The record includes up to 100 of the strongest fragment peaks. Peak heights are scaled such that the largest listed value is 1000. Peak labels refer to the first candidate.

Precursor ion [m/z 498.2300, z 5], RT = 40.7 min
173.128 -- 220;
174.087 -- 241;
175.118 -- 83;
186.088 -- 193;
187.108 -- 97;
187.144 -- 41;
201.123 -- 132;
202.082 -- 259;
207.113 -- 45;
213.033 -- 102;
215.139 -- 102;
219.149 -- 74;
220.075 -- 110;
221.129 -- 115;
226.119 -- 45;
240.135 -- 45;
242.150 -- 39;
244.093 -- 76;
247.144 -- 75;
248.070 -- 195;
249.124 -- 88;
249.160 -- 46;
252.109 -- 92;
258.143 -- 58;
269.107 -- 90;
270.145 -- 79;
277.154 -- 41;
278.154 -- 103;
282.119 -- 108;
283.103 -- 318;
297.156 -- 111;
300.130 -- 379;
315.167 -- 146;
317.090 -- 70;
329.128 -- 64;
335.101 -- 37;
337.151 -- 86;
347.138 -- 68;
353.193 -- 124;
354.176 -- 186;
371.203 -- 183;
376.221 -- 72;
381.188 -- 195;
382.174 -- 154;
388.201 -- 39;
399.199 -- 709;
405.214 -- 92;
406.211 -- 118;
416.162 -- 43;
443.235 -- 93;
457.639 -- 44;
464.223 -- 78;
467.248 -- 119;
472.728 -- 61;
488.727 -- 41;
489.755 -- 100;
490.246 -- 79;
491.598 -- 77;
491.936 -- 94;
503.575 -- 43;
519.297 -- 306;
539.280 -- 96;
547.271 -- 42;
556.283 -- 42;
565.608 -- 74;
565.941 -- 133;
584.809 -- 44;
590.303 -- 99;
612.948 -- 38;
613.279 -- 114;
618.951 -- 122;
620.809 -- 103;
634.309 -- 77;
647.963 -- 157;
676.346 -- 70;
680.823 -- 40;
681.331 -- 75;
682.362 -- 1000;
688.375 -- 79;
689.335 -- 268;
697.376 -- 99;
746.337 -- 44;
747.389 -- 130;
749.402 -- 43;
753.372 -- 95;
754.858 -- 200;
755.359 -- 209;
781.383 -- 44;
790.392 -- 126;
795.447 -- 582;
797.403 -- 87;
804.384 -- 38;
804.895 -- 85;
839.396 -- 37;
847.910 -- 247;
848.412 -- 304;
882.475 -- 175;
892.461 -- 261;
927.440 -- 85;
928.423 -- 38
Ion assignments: y_3 at 376.221; y_4 at 539.280; y_4^2 at 270.145; y_5 at 676.346; y_5^3 at 226.119; y_6 at 790.392; y_7 at 927.440; y_7^2 at 464.223; y_9^2 at 556.283; y_10^2 at 620.809; y_11^2 at 689.335; y_12^2 at 754.858; y_12^3 at 503.575; y_13^2 at 804.384; y_14^2 at 847.910; y_14^3 at 565.608; y_15^3 at 618.951; y_16^3 at 647.963; b_2 at 186.088; b_3 at 300.130; b_4 at 399.199; y_2-NH3 at 258.143; y_9-H2O^2 at 547.271; y_11-NH3^2 at 680.823; y_12-NH3^2 at 746.337; y_14-NH3^2 at 839.396; b_3-H2O at 282.119; b_3-NH3 at 283.103; b_4-H2O at 381.188; b_4-NH3 at 382.174; a_4 at 371.203; internal SC(+57.02)S-H2O at 317.090; internal C(+57.02)SV-H2O at 329.128; internal SC(+57.02)S at 335.101; internal C(+57.02)SV at 347.138; y_14^3 iso1 at 565.941; y_12^2 iso1 at 755.359; y_14^2 iso1 at 848.412
Peptide call: QGNVFSC(+57.02)SVMHEALHNHYTQK, probability 99%
Modified residues: carbamidomethylation on C7; Calculated monoisotopic mass: 2486.1219 Da; Matched intensity: 41%; Bond coverage: 16 of 20; Order not fixed by the main ion series: Q1-G2, A13-L14, T19-K21

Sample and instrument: The specimen is from Homo sapiens. These are HCD spectra.